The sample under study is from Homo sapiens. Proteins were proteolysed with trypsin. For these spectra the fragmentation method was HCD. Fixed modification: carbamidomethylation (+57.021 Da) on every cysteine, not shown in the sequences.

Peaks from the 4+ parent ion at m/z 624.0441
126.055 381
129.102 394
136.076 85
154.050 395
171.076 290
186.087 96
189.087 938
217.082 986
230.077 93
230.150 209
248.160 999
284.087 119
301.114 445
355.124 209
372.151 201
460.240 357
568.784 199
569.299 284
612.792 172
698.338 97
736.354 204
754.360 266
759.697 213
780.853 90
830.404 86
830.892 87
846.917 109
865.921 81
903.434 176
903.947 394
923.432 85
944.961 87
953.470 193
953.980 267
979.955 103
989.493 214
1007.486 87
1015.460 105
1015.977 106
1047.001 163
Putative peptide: SEANDAVNSSTKEEKGEEKPDTK
Certainty: very likely
PTMs: none; Calculated mass: 2492.1514 Da; Intensity explained: 61%; Backbone bonds with an ion: 7 of 22; Precursor neutral mass: 2492.147 Da
Assignments: [(129.102, "y1-18"), (186.087, "int(AN)"), (189.087, "a2"), (217.082, "b2"), (230.077, "int(ND)"), (230.150, "y2-18"), (248.160, "y2"), (301.114, "int(AND)"), (372.151, "int(ANDA)"), (460.240, "y4"), (759.697, "y21^3"), (846.917, "y15^2"), (903.434, "y8"), (903.947, "y16^2"), (944.961, "y17-17^2"), (953.470, "y17^2"), (953.980, "y17^2 13C")]